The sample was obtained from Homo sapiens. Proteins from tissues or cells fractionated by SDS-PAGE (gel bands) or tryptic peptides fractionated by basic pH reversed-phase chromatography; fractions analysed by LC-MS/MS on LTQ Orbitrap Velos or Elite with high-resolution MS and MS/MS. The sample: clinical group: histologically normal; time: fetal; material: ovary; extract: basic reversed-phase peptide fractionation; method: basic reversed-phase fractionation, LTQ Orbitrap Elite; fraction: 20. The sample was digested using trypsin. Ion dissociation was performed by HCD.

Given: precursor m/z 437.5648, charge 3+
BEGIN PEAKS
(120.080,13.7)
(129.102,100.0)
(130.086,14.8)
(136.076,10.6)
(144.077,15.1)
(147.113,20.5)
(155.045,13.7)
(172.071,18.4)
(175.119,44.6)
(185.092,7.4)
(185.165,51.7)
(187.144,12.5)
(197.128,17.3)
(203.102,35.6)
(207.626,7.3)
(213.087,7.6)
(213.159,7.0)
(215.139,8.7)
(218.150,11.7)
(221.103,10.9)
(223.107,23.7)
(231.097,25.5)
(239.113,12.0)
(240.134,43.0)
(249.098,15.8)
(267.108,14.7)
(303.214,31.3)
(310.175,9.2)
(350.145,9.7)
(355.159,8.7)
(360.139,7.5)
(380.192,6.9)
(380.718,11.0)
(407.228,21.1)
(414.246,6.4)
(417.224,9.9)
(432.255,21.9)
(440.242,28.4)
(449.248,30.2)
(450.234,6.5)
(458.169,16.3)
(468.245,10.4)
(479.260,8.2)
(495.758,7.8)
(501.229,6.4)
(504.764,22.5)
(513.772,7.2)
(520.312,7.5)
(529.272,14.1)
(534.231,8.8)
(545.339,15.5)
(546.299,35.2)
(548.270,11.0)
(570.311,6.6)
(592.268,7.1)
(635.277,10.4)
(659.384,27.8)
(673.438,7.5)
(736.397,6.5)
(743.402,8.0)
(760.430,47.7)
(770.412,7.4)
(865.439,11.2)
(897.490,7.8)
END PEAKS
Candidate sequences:
* (+43.01)-QIEHTLNEKR	confident, 99%
Elemental formula: C54H91N19O19
Calculated monoisotopic mass: 1309.6739 Da
Mass error: -1.0 ppm
Explained intensity: 38%
Bond coverage: 9 of 9
Ions assigned:
m/z 760.43: y(6)
m/z 175.12: y(1)
m/z 546.30: y(4)
m/z 303.21: y(2)
m/z 449.25: y(7)(2+)
m/z 440.24: y(7)-18(2+)
m/z 659.38: y(5)
m/z 504.76: y(8)-18(2+)
m/z 432.26: y(3)
m/z 172.07: b(1)
m/z 144.08: a(1)
m/z 529.27: y(4)-17
m/z 380.72: y(6)(2+)
m/z 635.28: b(5)-17
m/z 534.23: b(4)-17
m/z 743.40: y(6)-17
m/z 897.49: y(7)
m/z 207.63: y(3)-18(2+)
m/z 513.77: y(8)(2+)
m/z 380.19: int(IEH)
m/z 570.31: y(9)(2+)
m/z 414.25: y(3)-18